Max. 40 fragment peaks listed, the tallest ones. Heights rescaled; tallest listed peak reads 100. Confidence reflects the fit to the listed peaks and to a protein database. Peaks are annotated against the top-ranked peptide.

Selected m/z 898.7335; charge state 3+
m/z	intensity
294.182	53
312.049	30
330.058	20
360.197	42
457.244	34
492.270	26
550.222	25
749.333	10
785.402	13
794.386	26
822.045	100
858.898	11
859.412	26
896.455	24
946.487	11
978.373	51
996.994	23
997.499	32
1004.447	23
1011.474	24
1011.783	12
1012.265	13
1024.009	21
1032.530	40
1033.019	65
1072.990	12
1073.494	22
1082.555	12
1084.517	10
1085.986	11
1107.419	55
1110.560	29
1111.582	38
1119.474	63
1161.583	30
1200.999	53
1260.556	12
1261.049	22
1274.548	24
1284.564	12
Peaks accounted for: -
What it could be: none found
Measured neutral mass: 2693.179 Da

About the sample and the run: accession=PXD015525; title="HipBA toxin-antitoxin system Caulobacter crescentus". The sample derives from Caulobacter vibrioides NA1000. Sample conditions: strain: NA1000; material: cells; genotype: wild type; time: exponential phase; medium: PYE; extract: SCX fraction, IMAC phosphopeptide enrichment. The enzyme used for digestion was trypsin. Measured on Q Exactive (HCD).